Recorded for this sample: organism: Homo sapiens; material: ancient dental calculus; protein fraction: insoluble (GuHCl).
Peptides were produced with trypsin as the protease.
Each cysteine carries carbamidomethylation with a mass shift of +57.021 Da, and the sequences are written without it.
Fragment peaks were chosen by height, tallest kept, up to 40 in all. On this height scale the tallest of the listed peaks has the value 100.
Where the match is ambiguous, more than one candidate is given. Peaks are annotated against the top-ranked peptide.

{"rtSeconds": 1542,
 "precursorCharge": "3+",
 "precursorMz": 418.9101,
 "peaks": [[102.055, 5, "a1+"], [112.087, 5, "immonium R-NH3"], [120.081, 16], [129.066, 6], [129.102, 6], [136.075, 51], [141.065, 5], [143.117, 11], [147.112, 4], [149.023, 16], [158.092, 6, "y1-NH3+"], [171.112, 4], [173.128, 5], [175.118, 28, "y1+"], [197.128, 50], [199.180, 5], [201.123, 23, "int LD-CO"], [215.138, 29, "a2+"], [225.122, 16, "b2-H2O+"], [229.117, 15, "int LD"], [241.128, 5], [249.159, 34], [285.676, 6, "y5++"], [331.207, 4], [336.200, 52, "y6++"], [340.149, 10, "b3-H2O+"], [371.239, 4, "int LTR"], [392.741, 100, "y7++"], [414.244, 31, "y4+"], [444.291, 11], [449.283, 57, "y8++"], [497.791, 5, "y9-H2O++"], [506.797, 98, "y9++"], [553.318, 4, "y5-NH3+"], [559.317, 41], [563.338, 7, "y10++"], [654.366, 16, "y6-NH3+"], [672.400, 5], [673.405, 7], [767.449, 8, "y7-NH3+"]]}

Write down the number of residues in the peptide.
11 amino acid residues.

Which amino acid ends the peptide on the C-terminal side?
Arginine, i.e. R.

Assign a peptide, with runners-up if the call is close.
ELDLLTRPAAR, probability 99%